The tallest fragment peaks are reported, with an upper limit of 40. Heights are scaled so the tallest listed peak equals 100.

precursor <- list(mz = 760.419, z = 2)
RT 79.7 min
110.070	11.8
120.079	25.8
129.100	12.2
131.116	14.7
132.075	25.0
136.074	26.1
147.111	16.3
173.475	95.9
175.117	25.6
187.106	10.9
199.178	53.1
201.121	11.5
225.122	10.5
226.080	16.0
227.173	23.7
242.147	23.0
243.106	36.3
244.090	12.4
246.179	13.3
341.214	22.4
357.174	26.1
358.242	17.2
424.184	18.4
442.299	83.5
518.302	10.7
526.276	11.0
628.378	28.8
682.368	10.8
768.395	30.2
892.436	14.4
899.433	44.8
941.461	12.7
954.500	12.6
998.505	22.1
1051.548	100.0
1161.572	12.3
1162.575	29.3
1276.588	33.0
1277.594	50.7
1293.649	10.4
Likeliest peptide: LLNQPYYWPVVK
Match confidence: secure
Chemical formula: C76H110N16O17
Intensity explained: 48%
Cleavages seen: 8 of 11
Explained peaks:
y1	147.11
y2	246.18
y4	442.30
y5	628.38
y7	954.50
y8	1051.55
y8^2	526.28
y10	1293.65
b2	227.17
b3	341.21
b7	892.44
y1-18	129.10
y9-17	1162.58
a2	199.18
internal-NQ	243.11
internal-PYY	424.18
imm. Y	136.07
Likely also present: IQDYVMSYPFVR (2+), giving y1 175.12, b2 242.15, b3 357.17, y4 518.30, y6 768.40, y7 899.43, y8 998.51, y10 1276.59

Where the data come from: Taxon: Labeo rohita. The sample: material: intestine tissue; treatment: vehicle (PBS injection); time: 48 hours post infection. Digestion enzyme: trypsin. Instrument and fragmentation method: Orbitrap Fusion, HCD.